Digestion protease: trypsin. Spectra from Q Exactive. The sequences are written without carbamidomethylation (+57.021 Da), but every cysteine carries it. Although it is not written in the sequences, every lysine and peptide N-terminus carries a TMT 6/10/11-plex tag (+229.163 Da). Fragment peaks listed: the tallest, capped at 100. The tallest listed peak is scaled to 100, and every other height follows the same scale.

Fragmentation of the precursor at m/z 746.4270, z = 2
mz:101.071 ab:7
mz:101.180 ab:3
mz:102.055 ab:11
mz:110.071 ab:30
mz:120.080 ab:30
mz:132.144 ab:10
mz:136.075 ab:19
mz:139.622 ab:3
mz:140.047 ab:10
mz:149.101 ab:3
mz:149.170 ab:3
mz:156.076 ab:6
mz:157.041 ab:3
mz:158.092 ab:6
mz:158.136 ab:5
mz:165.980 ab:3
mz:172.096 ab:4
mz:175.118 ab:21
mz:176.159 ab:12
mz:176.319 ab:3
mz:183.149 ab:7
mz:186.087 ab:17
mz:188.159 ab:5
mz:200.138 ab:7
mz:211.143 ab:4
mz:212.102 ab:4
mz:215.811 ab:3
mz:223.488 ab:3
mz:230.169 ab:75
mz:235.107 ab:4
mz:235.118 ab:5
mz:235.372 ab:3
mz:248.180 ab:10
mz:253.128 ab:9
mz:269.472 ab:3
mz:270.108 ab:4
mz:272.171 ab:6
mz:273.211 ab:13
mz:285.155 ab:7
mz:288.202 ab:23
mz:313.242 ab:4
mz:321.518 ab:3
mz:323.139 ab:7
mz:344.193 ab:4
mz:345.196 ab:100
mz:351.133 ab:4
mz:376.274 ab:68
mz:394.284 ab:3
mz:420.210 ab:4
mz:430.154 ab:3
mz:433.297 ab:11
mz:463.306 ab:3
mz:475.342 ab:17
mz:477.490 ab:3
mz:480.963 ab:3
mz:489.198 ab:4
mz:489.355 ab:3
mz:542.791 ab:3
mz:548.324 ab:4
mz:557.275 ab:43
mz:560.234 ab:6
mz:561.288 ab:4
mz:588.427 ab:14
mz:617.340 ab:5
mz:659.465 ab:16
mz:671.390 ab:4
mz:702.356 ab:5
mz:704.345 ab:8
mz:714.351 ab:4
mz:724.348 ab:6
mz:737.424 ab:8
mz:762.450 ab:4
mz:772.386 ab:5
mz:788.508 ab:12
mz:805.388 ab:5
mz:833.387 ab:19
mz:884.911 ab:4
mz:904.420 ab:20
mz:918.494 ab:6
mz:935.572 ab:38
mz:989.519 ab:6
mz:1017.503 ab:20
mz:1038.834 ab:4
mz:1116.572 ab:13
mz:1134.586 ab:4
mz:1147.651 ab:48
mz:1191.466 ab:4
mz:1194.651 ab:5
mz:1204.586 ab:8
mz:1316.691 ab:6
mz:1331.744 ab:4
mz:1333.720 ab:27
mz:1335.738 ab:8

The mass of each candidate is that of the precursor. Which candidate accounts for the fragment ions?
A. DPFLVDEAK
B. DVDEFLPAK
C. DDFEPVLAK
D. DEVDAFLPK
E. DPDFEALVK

(E)
For the b and y ions, the match counts are 4 for A, 4 for B, 6 for C, 4 for D and 14 for E.

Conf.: 0.99
Marked peaks: 376.274 -> y1, 475.342 -> y2, 588.427 -> y3, 659.465 -> y4, 788.508 -> y5, 935.572 -> y6, 1147.651 -> y8, 345.196 -> b1, 557.275 -> b3, 704.345 -> b4, 833.387 -> b5, 904.420 -> b6, 1017.503 -> b7, 1116.572 -> b8, 805.388 -> a5, 737.424 -> prec-18^2, 489.198 -> internal PDFE, 560.234 -> internal PDFEA, 102.055 -> E immonium, 120.080 -> F immonium, 230.169 -> whole tag